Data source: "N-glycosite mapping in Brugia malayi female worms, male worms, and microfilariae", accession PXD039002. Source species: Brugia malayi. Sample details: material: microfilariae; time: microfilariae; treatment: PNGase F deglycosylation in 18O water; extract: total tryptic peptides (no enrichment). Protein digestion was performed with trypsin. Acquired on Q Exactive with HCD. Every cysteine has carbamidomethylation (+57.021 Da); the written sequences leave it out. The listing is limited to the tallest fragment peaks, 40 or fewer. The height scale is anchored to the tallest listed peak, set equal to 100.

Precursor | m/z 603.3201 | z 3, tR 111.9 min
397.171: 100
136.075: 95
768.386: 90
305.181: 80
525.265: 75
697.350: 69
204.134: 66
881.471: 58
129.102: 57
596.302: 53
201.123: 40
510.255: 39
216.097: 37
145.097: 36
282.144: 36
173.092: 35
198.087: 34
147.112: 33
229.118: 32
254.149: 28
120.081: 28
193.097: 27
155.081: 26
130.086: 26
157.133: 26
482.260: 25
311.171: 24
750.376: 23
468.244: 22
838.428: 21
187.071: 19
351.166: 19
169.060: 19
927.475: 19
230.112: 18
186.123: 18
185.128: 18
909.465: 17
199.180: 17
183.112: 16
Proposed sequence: EGLDLLNTAIATAGYTGK
Match confidence: 99%
Lower-ranked matches: none
PTMs: none
Monoisotopic mass: 1806.9363 Da
Share of listed intensity explained: 88%
Cleavages seen: 10 of 17
Observed mass: 1806.938 Da
Fragment ions:
397.171: 100 b4-H2O
136.075: 95 Y immonium
768.386: 90 y8
305.181: 80 y3
525.265: 75 y5
697.350: 69 y7
204.134: 66 y2
881.471: 58 y9
129.102: 57 y1-H2O
596.302: 53 y6
201.123: 40 LD-CO internal
510.255: 39 b5-H2O
216.097: 37 NT internal
145.097: 36 TA-CO internal
282.144: 36 b3-H2O
173.092: 35 TA internal
198.087: 34 NT-H2O internal
147.112: 33 y1
229.118: 32 LD internal
254.149: 28 ?
120.081: 28 ?
193.097: 27 ?
155.081: 26 TA-H2O internal
130.086: 26 y1-NH3
157.133: 26 AI-CO internal
482.260: 25 ?
311.171: 24 ?
750.376: 23 y8-H2O
468.244: 22 y4
838.428: 21 b8-H2O
187.071: 19 b2
351.166: 19 ?
169.060: 19 b2-H2O
927.475: 19 b9
230.112: 18 TAG internal
186.123: 18 y2-H2O
185.128: 18 AI internal
909.465: 17 b9-H2O
199.180: 17 ?
183.112: 16 ?